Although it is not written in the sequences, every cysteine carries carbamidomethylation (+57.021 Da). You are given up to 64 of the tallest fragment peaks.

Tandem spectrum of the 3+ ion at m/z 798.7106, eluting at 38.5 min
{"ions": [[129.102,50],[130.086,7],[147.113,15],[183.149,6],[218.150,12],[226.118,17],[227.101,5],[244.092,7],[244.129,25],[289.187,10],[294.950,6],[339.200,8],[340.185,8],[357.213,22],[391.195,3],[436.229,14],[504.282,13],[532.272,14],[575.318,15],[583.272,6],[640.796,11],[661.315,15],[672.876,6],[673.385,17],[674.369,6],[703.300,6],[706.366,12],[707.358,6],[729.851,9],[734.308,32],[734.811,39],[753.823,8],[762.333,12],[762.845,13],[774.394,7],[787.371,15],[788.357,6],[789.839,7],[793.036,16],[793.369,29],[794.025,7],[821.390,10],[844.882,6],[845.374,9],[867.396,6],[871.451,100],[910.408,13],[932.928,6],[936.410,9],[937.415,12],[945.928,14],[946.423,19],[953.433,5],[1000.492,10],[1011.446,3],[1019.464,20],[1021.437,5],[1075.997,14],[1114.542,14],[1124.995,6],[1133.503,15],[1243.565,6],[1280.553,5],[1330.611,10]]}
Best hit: KDIFAMDDKSENEPIENEAAK
Assignment confidence: near certain
Mods: none; Elemental formula: C101H160N26O39S; Precursor mass error: +1.8 ppm; Bond coverage: 19 of 20; Observed mass: 2393.110 Da; Order not fixed by the main ion series: N17-E18
Fragment annotation:
871.451 y8
129.102 y1-H2O
793.369 precursor-NH3 3+ isotope
244.129 b2
357.213 b3
1019.464 y18 2+
946.423 y17 2+ isotope
226.118 b2-H2O
793.036 precursor-NH3 3+
147.113 y1
1133.503 y20 2+
661.315 y6
575.318 b5
787.371 y14 2+
1075.997 y19 2+
1114.542 y10
532.272 y5
945.928 y17 2+
436.229 y8 2+
910.408 y16 2+
504.282 b4
218.150 y2
937.415 y17-NH3 2+
706.366 b6
762.333 b13 2+
640.796 b11 2+
1000.492 y9
821.390 b7
1330.611 y12
289.187 y3
729.851 y13 2+
936.410 b8
340.185 b3-NH3
753.823 b13-NH3 2+
339.200 b3-H2O
244.092 internal EN
130.086 y1-NH3
774.394 y7
583.272 internal PIENE
867.396 b15 2+
1124.995 y20-NH3 2+
844.882 y15 2+
1243.565 y11
227.101 b2-NH3

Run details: Sample from Homo sapiens. Fragmented by HCD.